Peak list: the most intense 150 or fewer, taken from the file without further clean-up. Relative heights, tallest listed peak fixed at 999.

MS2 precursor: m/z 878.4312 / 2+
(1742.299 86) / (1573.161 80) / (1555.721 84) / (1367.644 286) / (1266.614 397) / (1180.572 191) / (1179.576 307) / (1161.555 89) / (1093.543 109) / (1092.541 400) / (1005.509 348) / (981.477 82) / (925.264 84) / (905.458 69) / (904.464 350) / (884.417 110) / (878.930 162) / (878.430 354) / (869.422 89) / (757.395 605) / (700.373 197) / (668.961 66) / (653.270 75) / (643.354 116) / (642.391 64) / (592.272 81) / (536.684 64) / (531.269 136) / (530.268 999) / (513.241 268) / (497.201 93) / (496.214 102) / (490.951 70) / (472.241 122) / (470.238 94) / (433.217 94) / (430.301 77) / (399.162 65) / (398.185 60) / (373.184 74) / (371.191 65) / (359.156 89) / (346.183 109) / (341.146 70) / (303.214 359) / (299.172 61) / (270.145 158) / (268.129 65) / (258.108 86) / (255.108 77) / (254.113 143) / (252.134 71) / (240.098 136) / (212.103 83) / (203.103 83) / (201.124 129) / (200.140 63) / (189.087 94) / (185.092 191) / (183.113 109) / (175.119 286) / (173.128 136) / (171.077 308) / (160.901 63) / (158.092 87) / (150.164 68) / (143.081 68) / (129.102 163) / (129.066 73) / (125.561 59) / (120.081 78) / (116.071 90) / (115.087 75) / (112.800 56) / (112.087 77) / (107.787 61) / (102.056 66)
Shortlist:
  ISSTTSSSTFGGLPSGNR, probability 99%
PTMs: none; Elemental formula: C72H118N22O29; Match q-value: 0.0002; Protein match: Bm3908 (Bm3908, A0A0H5SA23); Residues: 17-34; Taxon: Brugia malayi; Precursor neutral mass: 1754.848 Da
Fragment annotation:
112.087 → Imm-R-NH3
120.081 → Imm-F
158.092 → y1-NH3
171.077 → internal ST-H2O
173.128 → a2
175.119 → y1
183.113 → b2-H2O
185.092 → internal PS
189.087 → internal ST
201.124 → b2
203.103 → internal TT
270.145 → b3-H2O
346.183 → y3
371.191 → b4-H2O
433.217 → y4
472.241 → b5-H2O
513.241 → y5-NH3
530.268 → y5
531.269 → y5 iso1
643.354 → y6
700.373 → y7
757.395 → y8
869.422 → precursor-H2O++
878.430 → precursor++
878.930 → precursor++ iso1
904.464 → y9
1005.509 → y10
1092.541 → y11
1093.543 → y11 iso1
1161.555 → y12-H2O
1179.576 → y12
1180.572 → y12 iso1
1266.614 → y13
1367.644 → y14
1555.721 → y16

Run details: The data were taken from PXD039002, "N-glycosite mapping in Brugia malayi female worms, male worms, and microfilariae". Sample: Brugia malayi. Experimental condition: material: whole worms; time: adult male; treatment: PNGase F deglycosylation in 18O water; extract: total tryptic peptides (no enrichment). Protease used: trypsin. Mass spectrometer used: Q Exactive.